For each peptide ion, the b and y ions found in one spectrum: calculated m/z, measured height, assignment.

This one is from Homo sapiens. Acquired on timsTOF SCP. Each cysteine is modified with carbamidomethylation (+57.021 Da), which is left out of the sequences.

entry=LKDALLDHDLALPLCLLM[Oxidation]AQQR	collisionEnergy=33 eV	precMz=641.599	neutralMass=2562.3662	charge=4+
| Peak m/z | Abundance | assignment |
| :--- | :--- | :--- |
| 303.178 | 62 | y2 |
| 431.236 | 55 | y3 |
| 502.273 | 94 | y4 |
| 541.334 | 86 | b5 |
| 603.330 | 64 | b11^2 |
| 623.326 | 54 | y10^2 |
| 649.309 | 30 | y5 |
| 654.419 | 37 | b6 |
| 659.872 | 100 | b12^2 |
| 762.393 | 29 | y6 |

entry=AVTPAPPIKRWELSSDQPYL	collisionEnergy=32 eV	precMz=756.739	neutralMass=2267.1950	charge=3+
| Peak m/z | Abundance | assignment |
| :--- | :--- | :--- |
| 272.160 | 51 | b3 |
| 295.165 | 52 | y2 |
| 392.218 | 100 | y3 |
| 440.250 | 59 | b5 |
| 520.277 | 23 | y4 |
| 537.303 | 18 | b6 |
| 697.341 | 32 | y11^2 |
| 761.388 | 44 | y12^2 |
| 809.368 | 26 | y7 |
| 874.970 | 14 | b16^2 |
| 938.999 | 32 | b17^2 |
| 999.028 | 28 | y17^2 |
| 1049.552 | 36 | y18^2 |
| 1069.057 | 33 | b19^2 |

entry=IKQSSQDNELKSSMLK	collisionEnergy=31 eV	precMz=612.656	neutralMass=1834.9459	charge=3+
| Peak m/z | Abundance | assignment |
| :--- | :--- | :--- |
| 242.186 | 48 | b2 |
| 260.197 | 37 | y2 |
| 370.245 | 78 | b3 |
| 403.744 | 85 | y7^2 |
| 515.744 | 100 | b9^2 |
| 525.287 | 66 | y9^2 |
| 544.309 | 78 | b5 |
| 565.301 | 100 | y5 |
| 582.800 | 83 | y10^2 |
| 672.367 | 13 | b6 |
| 690.345 | 68 | y12^2 |
| 693.396 | 35 | y6 |
| 723.365 | 68 | b13^2 |
| 733.861 | 78 | y13^2 |
| 787.394 | 60 | b7 |
| 797.891 | 65 | y14^2 |
| 861.938 | 65 | y15^2 |
| 935.523 | 32 | y8 |

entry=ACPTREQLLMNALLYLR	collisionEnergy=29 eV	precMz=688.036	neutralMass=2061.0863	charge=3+
| Peak m/z | Abundance | assignment |
| :--- | :--- | :--- |
| 232.075 | 16 | b2 |
| 422.193 | 51 | b7^2 |
| 451.266 | 40 | y3 |
| 478.735 | 38 | b8^2 |
| 497.281 | 58 | y8^2 |
| 535.277 | 43 | b9^2 |
| 564.350 | 30 | y4 |
| 600.797 | 54 | b10^2 |
| 657.818 | 44 | b11^2 |
| 677.434 | 40 | y5 |
| 693.337 | 32 | b12^2 |
| 748.472 | 33 | y6 |
| 749.879 | 34 | b13^2 |
| 843.378 | 29 | b7 |
| 862.515 | 26 | y7 |
| 916.017 | 44 | y15^2 |
| 956.462 | 100 | b8 |
| 993.555 | 55 | y8 |
| 996.032 | 46 | y16^2 |
| 1069.546 | 7 | b9 |
| 1106.639 | 17 | y9 |

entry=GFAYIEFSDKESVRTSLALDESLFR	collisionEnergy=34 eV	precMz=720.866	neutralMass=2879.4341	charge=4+
| Peak m/z | Abundance | assignment |
| :--- | :--- | :--- |
| 276.134 | 69 | b3 |
| 322.187 | 55 | y2 |
| 435.271 | 70 | y3 |
| 440.232 | 37 | y7^2 |
| 522.303 | 28 | y4 |
| 552.282 | 74 | b5 |
| 651.346 | 30 | y5 |
| 766.373 | 83 | y6 |
| 797.433 | 100 | y14^2 |
| 815.399 | 77 | b14^2 |
| 865.923 | 73 | b15^2 |
| 965.981 | 13 | b17^2 |
| 983.516 | 90 | y17^2 |
| 1027.032 | 26 | y18^2 |
| 1100.566 | 48 | y19^2 |

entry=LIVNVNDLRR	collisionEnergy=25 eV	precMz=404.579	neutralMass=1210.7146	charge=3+
| Peak m/z | Abundance | assignment |
| :--- | :--- | :--- |
| 227.175 | 47 | b2 |
| 326.244 | 51 | b3 |
| 331.220 | 70 | y2 |
| 337.191 | 82 | y5^2 |
| 386.725 | 44 | y6^2 |
| 443.746 | 50 | y7^2 |
| 444.304 | 40 | y3 |
| 493.281 | 100 | y8^2 |
| 549.823 | 30 | y9^2 |
| 559.331 | 60 | y4 |
| 673.374 | 36 | y5 |

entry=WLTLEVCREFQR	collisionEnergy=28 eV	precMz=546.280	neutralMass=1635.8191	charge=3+
| Peak m/z | Abundance | assignment |
| :--- | :--- | :--- |
| 300.171 | 26 | b2 |
| 303.178 | 24 | y2 |
| 401.218 | 34 | b3 |
| 450.246 | 24 | y3 |
| 497.748 | 9 | y7^2 |
| 562.269 | 60 | y8^2 |
| 579.289 | 23 | y4 |
| 618.811 | 100 | y9^2 |
| 669.335 | 47 | y10^2 |
| 725.877 | 77 | y11^2 |

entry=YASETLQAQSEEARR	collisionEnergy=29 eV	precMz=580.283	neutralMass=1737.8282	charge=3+
| Peak m/z | Abundance | assignment |
| :--- | :--- | :--- |
| 235.108 | 94 | b2 |
| 322.140 | 53 | b3 |
| 402.257 | 25 | y3 |
| 438.220 | 26 | y7^2 |
| 473.739 | 97 | y8^2 |
| 537.768 | 33 | y9^2 |
| 552.230 | 23 | b5 |
| 594.310 | 85 | y10^2 |
| 644.834 | 100 | y11^2 |
| 660.342 | 14 | y5 |
| 709.355 | 35 | y12^2 |
| 747.374 | 48 | y6 |
| 752.871 | 86 | y13^2 |
| 788.390 | 85 | y14^2 |
| 793.373 | 28 | b7 |
| 875.433 | 42 | y7 |
| 946.470 | 20 | y8 |

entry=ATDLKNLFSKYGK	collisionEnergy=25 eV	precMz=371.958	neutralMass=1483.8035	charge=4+
| Peak m/z | Abundance | assignment |
| :--- | :--- | :--- |
| 367.198 | 100 | y3 |
| 529.298 | 74 | b5 |
| 582.325 | 86 | y5 |
| 729.393 | 72 | y6 |
| 842.477 | 35 | y7 |

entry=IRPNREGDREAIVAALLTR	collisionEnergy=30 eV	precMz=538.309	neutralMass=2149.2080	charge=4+
| Peak m/z | Abundance | assignment |
| :--- | :--- | :--- |
| 270.192 | 52 | b2 |
| 276.167 | 19 | y2 |
| 319.198 | 72 | b5^2 |
| 383.720 | 65 | b6^2 |
| 389.251 | 57 | y3 |
| 469.744 | 100 | b8^2 |
| 481.288 | 58 | b4 |
| 502.335 | 69 | y4 |
| 573.372 | 29 | y5 |
| 637.389 | 16 | b5 |
| 644.409 | 81 | y6 |
| 692.899 | 25 | y13^2 |
| 704.376 | 37 | b12^2 |
| 743.477 | 31 | y7 |
| 753.910 | 69 | b13^2 |
| 789.429 | 26 | b14^2 |
| 824.948 | 36 | b15^2 |
| 856.561 | 28 | y8 |
| 881.490 | 33 | b16^2 |
| 927.599 | 80 | y9 |
| 938.480 | 28 | b8 |
| 941.019 | 34 | y17^2 |

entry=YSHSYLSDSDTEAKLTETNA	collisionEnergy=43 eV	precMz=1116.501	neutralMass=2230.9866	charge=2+
| Peak m/z | Abundance | assignment |
| :--- | :--- | :--- |
| 251.103 | 100 | b2 |
| 305.146 | 25 | y3 |
| 388.162 | 90 | b3 |
| 434.188 | 70 | y4 |
| 475.194 | 92 | b4 |
| 638.257 | 65 | b5 |
| 648.320 | 40 | y6 |
| 751.341 | 61 | b6 |
| 838.373 | 41 | b7 |
| 847.452 | 65 | y8 |

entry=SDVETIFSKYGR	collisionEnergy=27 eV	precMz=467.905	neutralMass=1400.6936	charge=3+
| Peak m/z | Abundance | assignment |
| :--- | :--- | :--- |
| 379.203 | 92 | y6^2 |
| 395.204 | 99 | y3 |
| 523.299 | 49 | y4 |
| 532.225 | 14 | b5 |
| 550.790 | 94 | y9^2 |
| 600.325 | 32 | y10^2 |
| 610.331 | 100 | y5 |
| 657.838 | 62 | y11^2 |
| 757.399 | 51 | y6 |
| 971.531 | 25 | y8 |

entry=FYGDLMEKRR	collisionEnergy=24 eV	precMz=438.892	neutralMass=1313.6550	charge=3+
| Peak m/z | Abundance | assignment |
| :--- | :--- | :--- |
| 311.139 | 16 | b2 |
| 331.220 | 13 | y2 |
| 360.203 | 19 | y5^2 |
| 416.745 | 49 | y6^2 |
| 459.315 | 13 | y3 |
| 474.258 | 14 | y7^2 |
| 502.769 | 100 | y8^2 |
| 584.301 | 59 | y9^2 |
| 588.358 | 17 | y4 |
| 719.398 | 15 | y5 |

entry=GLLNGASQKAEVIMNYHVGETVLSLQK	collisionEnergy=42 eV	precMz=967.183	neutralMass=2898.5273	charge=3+
| Peak m/z | Abundance | assignment |
| :--- | :--- | :--- |
| 475.287 | 71 | y4 |
| 588.372 | 69 | y5 |
| 613.330 | 39 | b7 |
| 788.488 | 63 | y7 |
| 940.521 | 100 | b10 |
| 974.552 | 37 | y9 |